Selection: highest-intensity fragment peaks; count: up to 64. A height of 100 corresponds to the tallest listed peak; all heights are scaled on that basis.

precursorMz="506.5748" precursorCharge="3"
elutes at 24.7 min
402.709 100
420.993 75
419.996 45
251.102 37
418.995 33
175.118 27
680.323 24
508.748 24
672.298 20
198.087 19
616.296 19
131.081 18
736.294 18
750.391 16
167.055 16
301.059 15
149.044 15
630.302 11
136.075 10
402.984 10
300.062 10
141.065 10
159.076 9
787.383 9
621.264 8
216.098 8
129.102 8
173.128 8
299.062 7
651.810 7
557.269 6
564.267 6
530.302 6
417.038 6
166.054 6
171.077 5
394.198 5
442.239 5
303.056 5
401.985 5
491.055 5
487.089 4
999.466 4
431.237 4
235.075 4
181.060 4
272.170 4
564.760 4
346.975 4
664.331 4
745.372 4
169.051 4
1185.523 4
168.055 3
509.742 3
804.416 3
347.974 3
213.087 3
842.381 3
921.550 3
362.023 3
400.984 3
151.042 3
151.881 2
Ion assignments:
y1 +R	175.118
y6	804.416
y6++	402.709
y8++ +PD	508.748
y10++ +SQ	616.296
y11++ +A	651.810
y12++ +G	680.323
b2 +GT	159.076
b3 +G	216.098
b13++	672.298
y6-NH3	787.383
y6-NH3++	394.198
y8-NH3	999.466
y9-NH3++	564.267
b2-H2O	141.065
b3-H2O	198.087
a2	131.081
internal PD	213.087
internal PNRFD	630.302
Match: GTGASQPDPNRFDR 90%
Mods: none
Monoisotopic mass: 1516.7019 Da
Intensity explained: 42%
Backbone bonds with an ion: 6 of 13
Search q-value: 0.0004
From protein: Transient receptor potential cation channel subfamily V member 2 (TRPV2, Q9Y5S1)
Position in protein: 63-76
Protein's organism: Homo sapiens

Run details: The sample was taken from Homo sapiens. Sample conditions: strain: OSU-CLL; material: cells; treatment: alkyne-tagged analog 19; time: 2 h; extract: click-chemistry biotin azide streptavidin pull-down, tryptic digest. For digestion, trypsin was used. Note that the data were acquired on Orbitrap Fusion Lumos with HCD fragmentation.